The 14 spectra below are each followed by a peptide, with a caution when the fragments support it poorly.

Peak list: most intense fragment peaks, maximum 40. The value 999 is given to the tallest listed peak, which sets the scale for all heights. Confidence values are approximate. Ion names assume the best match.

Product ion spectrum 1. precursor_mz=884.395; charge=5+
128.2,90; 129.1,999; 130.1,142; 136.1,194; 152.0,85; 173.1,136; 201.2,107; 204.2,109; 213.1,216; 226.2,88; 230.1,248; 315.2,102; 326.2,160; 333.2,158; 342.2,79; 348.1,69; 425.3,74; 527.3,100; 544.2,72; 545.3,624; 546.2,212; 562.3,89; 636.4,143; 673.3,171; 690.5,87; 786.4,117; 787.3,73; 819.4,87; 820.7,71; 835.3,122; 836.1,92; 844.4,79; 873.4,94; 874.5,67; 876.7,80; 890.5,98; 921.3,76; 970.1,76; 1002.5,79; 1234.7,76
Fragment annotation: none
Candidate sequences: none found

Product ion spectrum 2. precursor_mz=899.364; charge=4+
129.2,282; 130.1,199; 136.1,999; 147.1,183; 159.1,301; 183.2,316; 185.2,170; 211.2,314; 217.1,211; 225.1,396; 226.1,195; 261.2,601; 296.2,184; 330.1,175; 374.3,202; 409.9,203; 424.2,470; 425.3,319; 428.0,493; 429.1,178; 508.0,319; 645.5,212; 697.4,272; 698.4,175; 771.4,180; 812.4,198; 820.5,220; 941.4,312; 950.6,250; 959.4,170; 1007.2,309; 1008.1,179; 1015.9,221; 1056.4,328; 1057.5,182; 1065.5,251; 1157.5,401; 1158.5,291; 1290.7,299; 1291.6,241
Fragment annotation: none
Candidate sequences: not identified

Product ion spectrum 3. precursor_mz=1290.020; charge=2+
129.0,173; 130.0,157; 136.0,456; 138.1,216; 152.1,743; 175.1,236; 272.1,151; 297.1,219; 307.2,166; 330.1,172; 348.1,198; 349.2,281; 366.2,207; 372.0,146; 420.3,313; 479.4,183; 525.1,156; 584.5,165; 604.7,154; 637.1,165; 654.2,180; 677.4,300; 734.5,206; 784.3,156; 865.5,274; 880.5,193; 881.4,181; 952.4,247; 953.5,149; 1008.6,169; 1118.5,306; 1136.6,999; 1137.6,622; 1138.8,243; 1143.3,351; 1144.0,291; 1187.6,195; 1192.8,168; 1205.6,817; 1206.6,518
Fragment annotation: none
Candidate sequences: unassigned

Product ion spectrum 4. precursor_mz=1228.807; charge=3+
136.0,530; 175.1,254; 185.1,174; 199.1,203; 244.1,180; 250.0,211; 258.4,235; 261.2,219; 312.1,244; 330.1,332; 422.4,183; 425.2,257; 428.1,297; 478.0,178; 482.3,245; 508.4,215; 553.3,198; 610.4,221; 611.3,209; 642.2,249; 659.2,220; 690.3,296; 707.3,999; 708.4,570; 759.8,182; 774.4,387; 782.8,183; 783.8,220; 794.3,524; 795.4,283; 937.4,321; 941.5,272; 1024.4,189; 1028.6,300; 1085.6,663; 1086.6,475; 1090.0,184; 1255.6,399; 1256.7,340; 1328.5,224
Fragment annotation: none
Candidate sequences: unknown

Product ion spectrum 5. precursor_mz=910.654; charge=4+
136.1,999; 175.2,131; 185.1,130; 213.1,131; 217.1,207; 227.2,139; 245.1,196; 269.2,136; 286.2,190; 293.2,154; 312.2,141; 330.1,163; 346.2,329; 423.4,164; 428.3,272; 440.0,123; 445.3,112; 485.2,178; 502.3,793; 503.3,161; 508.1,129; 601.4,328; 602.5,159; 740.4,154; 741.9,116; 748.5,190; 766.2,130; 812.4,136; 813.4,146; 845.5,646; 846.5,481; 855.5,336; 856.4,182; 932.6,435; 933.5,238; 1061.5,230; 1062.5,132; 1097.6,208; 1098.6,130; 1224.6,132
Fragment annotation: [(175.2, "y1 +R"), (346.2, "y3 +GN"), (445.3, "y4 +V"), (502.3, "y5 +G"), (601.4, "y6 +V"), (748.5, "y7 +F"), (845.5, "y8 +P"), (423.4, "y8++"), (932.6, "y9 +S"), (1061.5, "y10 +E"), (1224.6, "y11 +Y"), (286.2, "b2 +ER"), (740.4, "b6"), (855.5, "b7 +D"), (1097.6, "b9 +LE"), (766.2, "b13++"), (269.2, "b2-NH3"), (428.3, "y4-NH3 or b7++"), (136.1, "immonium Y"), (503.3, "y5 M+1"), (602.5, "y6 M+1"), (856.4, "b7 M+1"), (933.5, "y9 M+1"), (1062.5, "y10 M+1"), (1098.6, "b9 M+1")]
Candidate sequences:
- ERPPFIDLETFNAGSDAGS[Phospho]DSEYESPFVGVGNR [30%]
- ERPPFIDLETFNAGS[Phospho]DAGSDSEYESPFVGVGNR [25%]
- ERPPFIDLETFNAGSDAGSDS[Phospho]EYESPFVGVGNR [25%]
- ERPPFIDLET[Phospho]FNAGSDAGSDSEYESPFVGVGNR [15%]
The site of the modification is ambiguous.

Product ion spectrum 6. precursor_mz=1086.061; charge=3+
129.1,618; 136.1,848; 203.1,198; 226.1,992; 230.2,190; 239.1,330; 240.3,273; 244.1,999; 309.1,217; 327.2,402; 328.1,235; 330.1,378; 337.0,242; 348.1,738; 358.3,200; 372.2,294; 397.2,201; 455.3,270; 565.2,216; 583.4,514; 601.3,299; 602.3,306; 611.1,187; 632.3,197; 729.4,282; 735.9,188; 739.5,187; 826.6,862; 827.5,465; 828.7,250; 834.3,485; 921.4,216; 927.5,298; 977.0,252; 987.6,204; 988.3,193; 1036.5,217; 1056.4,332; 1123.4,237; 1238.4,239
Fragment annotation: none
Candidate sequences: unassigned

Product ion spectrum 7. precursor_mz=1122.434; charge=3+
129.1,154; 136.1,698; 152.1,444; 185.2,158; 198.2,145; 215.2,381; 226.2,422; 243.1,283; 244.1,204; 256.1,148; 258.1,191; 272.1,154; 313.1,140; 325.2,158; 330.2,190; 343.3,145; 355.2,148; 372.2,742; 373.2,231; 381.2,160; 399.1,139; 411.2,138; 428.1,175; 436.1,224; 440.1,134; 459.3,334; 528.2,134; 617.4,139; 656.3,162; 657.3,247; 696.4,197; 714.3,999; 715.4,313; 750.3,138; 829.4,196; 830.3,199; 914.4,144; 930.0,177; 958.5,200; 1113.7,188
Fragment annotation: none
Candidate sequences: not identified

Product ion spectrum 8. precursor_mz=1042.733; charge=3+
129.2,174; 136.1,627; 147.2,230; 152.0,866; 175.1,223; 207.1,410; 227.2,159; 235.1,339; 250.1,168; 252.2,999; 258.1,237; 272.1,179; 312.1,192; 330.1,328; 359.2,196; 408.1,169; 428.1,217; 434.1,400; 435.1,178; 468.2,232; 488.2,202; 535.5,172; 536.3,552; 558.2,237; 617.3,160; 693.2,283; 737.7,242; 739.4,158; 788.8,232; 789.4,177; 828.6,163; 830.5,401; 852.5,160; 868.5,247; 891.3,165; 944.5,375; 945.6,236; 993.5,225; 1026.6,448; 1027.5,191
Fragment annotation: none
Candidate sequences: no reliable match

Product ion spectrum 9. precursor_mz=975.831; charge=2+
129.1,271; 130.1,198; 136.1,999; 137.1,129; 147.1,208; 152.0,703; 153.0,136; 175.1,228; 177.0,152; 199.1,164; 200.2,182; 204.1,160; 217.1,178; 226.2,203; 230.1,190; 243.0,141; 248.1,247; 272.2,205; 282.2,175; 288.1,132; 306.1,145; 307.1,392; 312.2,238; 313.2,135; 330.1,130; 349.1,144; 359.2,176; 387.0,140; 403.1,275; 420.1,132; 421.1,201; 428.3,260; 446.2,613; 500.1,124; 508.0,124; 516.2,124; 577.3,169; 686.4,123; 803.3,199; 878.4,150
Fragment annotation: none
Candidate sequences: no confident match

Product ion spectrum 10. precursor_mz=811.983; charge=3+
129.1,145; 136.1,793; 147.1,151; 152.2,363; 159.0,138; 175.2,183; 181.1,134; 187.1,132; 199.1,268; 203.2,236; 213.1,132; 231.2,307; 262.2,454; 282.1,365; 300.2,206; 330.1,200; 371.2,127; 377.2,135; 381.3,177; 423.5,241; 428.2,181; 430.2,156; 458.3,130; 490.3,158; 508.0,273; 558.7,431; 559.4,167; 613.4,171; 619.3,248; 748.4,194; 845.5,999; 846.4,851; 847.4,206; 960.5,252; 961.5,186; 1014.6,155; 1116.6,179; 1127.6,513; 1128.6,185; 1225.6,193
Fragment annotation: [(175.2, "y1 +R"), (262.2, "y2 +S"), (377.2, "y3 +D"), (490.3, "y4 +L"), (619.3, "y5 +E"), (748.4, "y6 +E"), (845.5, "y7 +P"), (423.5, "y7++"), (960.5, "y8 +D"), (231.2, "b2 +TE"), (213.1, "b2-H2O"), (203.2, "a2"), (961.5, "y8 M+1")]
Candidate sequences:
- TEEESETESEGS[Phospho]VDPEELDSR [40%]
- TEEES[Phospho]ETESEGSVDPEELDSR [25%]
- TEEESETES[Phospho]EGSVDPEELDSR [15%]
- TEEESET[Phospho]ESEGSVDPEELDSR [10%]
The site of the modification is ambiguous.

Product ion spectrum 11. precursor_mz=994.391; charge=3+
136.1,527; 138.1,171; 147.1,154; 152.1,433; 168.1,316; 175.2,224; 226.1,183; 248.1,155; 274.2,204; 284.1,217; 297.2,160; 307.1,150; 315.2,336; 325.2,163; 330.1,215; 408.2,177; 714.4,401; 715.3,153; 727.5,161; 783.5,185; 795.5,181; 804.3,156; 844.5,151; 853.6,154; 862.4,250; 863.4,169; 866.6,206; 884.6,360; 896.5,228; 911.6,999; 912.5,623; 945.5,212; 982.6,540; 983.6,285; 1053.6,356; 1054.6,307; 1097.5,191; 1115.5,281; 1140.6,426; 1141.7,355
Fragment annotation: [(175.2, "y1 +R"), (274.2, "y2 +V"), (727.5, "y6"), (911.6, "y8 +PS"), (982.6, "y9 +A"), (1053.6, "y10 +A"), (1140.6, "y11 +S"), (862.4, "b8"), (226.1, "b2-H2O"), (945.5, "b9-H3PO4"), (844.5, "b8-H2O or b14-NH3++"), (863.4, "b8 M+1"), (912.5, "y8 M+1"), (983.6, "y9 M+1"), (1141.7, "y11 M+1")]
Candidate sequences:
- SRDESASET[Phospho]S[Phospho]T[Phospho]PSEHSAAPSPQVEVR [15%]
- S[Phospho]RDESASETS[Phospho]T[Phospho]PSEHSAAPSPQVEVR [10%]
- SRDESASET[Phospho]ST[Phospho]PS[Phospho]EHSAAPSPQVEVR [5%]
- S[Phospho]RDESASETST[Phospho]PS[Phospho]EHSAAPSPQVEVR [5%]
The site of the modification is ambiguous.

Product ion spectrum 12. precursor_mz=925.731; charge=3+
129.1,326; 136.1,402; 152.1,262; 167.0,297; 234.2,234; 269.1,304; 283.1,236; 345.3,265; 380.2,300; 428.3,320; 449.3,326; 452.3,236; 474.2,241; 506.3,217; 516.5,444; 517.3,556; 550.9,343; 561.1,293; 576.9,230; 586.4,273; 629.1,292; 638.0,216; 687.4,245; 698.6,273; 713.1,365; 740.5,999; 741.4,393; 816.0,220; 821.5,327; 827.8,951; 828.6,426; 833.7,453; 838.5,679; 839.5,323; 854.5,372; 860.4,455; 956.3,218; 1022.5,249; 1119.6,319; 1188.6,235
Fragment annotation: [(234.2, "y2 +SK"), (167.0, "y3++ +V"), (517.3, "y5 +PS"), (838.5, "y8 +PGS[Phospho]"), (129.1, "b2 +GA"), (474.2, "b5 +HAH"), (452.3, "b10++"), (516.5, "b12++ +AG"), (586.4, "y6-H3PO4"), (740.5, "y8-H3PO4"), (1022.5, "y11-H3PO4"), (638.0, "b15-H3PO4++"), (561.1, "b6 or y11++"), (839.5, "y8 M+1")]
Candidate sequences:
- GAHAHSGPTSAGSSS[Phospho]VPSPGQPGS[Phospho]PSVSK [35%]
- GAHAHSGPTSAGS[Phospho]SSVPSPGQPGS[Phospho]PSVSK [25%]
- GAHAHSGPTSAGSS[Phospho]SVPSPGQPGS[Phospho]PSVSK [10%]
- GAHAHSGPTS[Phospho]AGSSSVPSPGQPGS[Phospho]PSVSK [5%]
The site of the modification is ambiguous.

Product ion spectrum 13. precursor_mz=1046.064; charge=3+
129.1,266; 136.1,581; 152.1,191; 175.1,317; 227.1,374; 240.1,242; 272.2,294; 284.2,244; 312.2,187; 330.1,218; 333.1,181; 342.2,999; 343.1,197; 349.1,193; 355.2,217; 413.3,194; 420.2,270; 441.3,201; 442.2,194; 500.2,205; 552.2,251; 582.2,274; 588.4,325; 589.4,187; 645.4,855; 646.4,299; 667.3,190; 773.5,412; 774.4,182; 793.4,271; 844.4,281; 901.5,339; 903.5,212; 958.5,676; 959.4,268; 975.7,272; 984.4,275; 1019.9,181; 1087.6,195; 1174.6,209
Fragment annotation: none
Candidate sequences: not identified

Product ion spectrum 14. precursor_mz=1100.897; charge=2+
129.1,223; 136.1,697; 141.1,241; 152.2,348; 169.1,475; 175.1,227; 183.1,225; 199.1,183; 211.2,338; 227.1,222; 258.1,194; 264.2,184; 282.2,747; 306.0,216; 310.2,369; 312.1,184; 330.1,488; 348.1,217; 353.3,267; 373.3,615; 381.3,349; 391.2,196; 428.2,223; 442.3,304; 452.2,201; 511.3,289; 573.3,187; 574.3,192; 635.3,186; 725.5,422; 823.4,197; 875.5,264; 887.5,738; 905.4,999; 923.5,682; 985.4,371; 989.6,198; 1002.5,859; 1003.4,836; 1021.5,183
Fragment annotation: none
Candidate sequences: unidentified

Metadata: Source species: Mus musculus. Run on Orbitrap Fusion Lumos. Fragment tolerance: 0.5 m/z.